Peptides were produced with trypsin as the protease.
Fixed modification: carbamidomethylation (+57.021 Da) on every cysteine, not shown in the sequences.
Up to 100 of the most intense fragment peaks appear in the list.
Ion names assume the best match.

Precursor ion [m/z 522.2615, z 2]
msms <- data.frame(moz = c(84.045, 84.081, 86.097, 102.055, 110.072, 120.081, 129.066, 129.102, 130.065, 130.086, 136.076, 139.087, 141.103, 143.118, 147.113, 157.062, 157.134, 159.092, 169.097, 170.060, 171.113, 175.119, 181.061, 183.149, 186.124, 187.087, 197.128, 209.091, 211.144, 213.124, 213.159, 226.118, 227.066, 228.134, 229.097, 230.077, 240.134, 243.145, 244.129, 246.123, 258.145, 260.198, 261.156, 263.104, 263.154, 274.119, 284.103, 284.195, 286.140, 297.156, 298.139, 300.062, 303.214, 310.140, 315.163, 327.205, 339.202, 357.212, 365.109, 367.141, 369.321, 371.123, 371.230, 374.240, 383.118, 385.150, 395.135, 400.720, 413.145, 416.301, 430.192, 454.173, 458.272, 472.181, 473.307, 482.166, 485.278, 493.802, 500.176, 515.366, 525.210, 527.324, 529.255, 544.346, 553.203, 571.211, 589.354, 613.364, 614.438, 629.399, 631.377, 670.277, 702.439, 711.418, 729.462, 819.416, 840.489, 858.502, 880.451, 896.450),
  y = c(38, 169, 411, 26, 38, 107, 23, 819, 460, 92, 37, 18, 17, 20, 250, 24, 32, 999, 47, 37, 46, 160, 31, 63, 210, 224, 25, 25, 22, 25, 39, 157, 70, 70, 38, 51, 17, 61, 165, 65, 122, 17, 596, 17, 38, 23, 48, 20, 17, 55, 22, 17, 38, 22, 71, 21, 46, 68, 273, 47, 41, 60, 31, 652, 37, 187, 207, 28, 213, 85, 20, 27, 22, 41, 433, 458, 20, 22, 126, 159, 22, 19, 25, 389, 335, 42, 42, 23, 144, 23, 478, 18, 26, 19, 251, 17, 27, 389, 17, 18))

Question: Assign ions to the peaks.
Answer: 84.045 a(1), 84.081 imm K-NH3, 86.097 imm L/I, 129.102 y(1)-H2O, 130.086 y(1)-NH3, 143.118 int(AV-CO), 147.113 y(1), 159.092 imm W, 171.113 int(AV), 213.159 int(VL), 227.066 b(2), 228.134 int(LN), 240.134 int(SAV-H2O), 243.145 y(2)-H2O, 244.129 y(2)-NH3, 246.123 int(WS-CO), 258.145 int(SAV), 261.156 y(2), 274.119 int(WS), 284.195 int(AVL), 327.205 int(VLN), 357.212 y(3)-NH3, 371.230 int(SAVL), 374.240 y(3), 385.150 a(3), 395.135 b(3)-H2O, 400.720 y(7)-NH3++, 413.145 b(3), 472.181 a(4), 473.307 y(4), 482.166 b(4)-H2O, 500.176 b(4), 527.324 y(5)-NH3, 544.346 y(5), 553.203 b(5)-H2O, 571.211 b(5), 613.364 y(6)-H2O, 631.377 y(6), 670.277 b(6)

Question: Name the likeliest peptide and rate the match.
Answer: (pyro)-QDWSAVLNK
P(correct): 99%
Other contenders: -

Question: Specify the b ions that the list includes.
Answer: b2, b3, b4, b5 and b6.